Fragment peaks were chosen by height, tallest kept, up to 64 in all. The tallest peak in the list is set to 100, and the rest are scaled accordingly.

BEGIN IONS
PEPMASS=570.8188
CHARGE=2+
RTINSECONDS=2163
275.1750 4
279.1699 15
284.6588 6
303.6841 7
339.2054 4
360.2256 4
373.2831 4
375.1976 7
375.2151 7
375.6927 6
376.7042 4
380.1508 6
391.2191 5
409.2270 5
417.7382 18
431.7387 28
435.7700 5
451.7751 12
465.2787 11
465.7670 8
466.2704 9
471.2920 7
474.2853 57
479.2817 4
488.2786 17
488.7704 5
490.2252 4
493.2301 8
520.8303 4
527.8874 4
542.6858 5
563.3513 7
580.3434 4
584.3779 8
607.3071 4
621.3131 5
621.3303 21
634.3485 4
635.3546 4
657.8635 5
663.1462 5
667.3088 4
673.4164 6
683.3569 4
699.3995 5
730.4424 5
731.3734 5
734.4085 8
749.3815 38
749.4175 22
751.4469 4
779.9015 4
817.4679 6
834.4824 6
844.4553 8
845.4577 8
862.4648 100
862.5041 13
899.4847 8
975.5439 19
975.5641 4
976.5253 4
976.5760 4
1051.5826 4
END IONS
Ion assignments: y2 (279.1699), y7 (899.4847), b4 (471.2920), b5 (634.3485), b6 (749.3815), b6^2 (375.1976), b7 (862.4648), b7^2 (431.7387), b8 (975.5439), b8^2 (488.2786), b6-H2O (731.3734), b7-H2O (844.4553), TYDL internal (493.2301), b7-H2O M+1 (845.4577)
Candidate peptides:
1. (ac)-AKKTYDLLF, 0.99
Mods: acetylation on the N-terminus
Bond coverage: 6 of 8
Protein: Ras-related protein Rab-10 (Rab10, P61027)
Stretches of unproven order: A1-K2, K3-T4

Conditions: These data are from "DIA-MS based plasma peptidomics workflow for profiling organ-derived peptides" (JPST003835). Taxonomy: Mus musculus. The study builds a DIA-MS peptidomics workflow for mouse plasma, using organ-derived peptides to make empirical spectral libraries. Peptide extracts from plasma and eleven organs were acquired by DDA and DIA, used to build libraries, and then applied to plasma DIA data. The sample: material: liver; extract: endogenous peptide extract. Peptides analyzed as is, no protease digest. MS used: timsTOF HT.